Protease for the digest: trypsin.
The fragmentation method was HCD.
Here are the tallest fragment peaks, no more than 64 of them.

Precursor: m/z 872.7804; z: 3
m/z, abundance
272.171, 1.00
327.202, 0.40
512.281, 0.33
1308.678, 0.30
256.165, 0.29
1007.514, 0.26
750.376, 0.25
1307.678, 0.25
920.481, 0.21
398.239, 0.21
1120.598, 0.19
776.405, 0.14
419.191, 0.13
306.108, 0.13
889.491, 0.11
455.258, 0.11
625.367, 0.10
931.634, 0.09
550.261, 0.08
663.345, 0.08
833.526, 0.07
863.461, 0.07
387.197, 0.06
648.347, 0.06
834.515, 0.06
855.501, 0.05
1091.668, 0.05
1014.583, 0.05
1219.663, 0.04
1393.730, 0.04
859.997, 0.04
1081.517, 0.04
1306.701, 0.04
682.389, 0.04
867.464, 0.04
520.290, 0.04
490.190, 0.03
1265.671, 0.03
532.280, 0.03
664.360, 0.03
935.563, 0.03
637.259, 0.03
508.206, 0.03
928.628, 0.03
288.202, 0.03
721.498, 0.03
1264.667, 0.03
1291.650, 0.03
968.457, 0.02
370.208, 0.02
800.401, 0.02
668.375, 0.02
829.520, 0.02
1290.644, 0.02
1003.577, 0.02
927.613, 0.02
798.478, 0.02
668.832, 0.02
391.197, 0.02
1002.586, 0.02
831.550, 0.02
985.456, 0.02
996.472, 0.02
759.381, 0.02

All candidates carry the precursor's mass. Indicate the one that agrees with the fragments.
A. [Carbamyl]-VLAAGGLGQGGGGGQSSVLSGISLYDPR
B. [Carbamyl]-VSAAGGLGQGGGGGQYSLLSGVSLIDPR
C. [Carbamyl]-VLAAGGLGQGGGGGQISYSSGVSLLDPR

A
How many b and y ions does each candidate match? 20 for A, 2 for B and 11 for C.

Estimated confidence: 99%
Marked peaks: 272.171 is y2, 387.197 is y3, 550.261 is y4, 663.345 is y5, 750.376 is y6, 863.461 is y7, 920.481 is y8, 1007.514 is y9, 1120.598 is y10, 1219.663 is y11, 1306.701 is y12, 1393.730 is y13, 256.165 is b2, 327.202 is b3, 398.239 is b4, 455.258 is b5, 512.281 is b6, 625.367 is b7, 682.389 is b8, 867.464 is b10, 1308.678 is p^2